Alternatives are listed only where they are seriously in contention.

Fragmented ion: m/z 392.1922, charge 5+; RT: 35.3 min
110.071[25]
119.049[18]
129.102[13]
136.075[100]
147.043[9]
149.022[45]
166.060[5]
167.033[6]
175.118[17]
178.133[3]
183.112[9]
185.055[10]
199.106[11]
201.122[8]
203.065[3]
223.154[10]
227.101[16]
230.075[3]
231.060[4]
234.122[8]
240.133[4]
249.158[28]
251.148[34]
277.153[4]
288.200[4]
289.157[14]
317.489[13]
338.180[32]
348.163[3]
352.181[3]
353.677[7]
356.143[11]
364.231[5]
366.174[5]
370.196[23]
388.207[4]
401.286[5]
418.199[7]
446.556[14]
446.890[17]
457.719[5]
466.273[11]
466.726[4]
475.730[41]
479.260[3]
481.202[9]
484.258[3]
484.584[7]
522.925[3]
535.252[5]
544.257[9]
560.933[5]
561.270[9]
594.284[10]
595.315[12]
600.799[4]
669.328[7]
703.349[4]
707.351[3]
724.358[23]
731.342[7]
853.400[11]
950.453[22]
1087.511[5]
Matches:
1. YLDN[+0.9840]IHLHPEEEKYR - very strong
Mods: deamidation on N4 | Share of listed intensity explained: 72% | Bonds covered: 11 of 14 | Organism: Homo sapiens | Residues whose order the peaks leave open: Y1-L2, D3-I5
Matched peaks: y1 +R 175.12 | y2 +Y 338.18 | y3 +K 466.27 | y4 +E 595.32 | y5 +E 724.36 | y6 +E 853.40 | y7 +P 950.45 | y7 2+ 475.73 | y7 3+ 317.49 | y8 +H 1087.51 | y8 2+ 544.26 | y9 2+ +L 600.80 | y10 2+ +H 669.33 | y10 3+ 446.56 | y13 3+ +DN[+0.9840]I 560.93 | b2 +YL 277.15 | y4-H2O 2+ 289.16 | y5-H2O 2+ 353.68 | y6-H2O 2+ 418.20 | y7-H2O 2+ 466.73 | y8-H2O 2+ 535.25 | a2 249.16 | int(PE-CO) 199.11 | int(DN[+0.9840]-CO) 203.07 | int(IH-CO) 223.15 | int(PE) 227.10 | int(DN[+0.9840]) 231.06 | int(IH) 251.15 | int(PEE) 356.14 | int(IHL) 364.23 | int(N[+0.9840]IH) 366.17 | int(HLH) 388.21 | int(N[+0.9840]IHL) 479.26 | int(DN[+0.9840]IH) 481.20 | imm. H 110.07 | imm. Y 136.08 | y10 3+ M+1 446.89 | y13 3+ M+1 561.27

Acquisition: Sampled organism(s): Homo sapiens. The protein sample was treated with trypsin for digestion. The peptide ions were fragmented by HCD.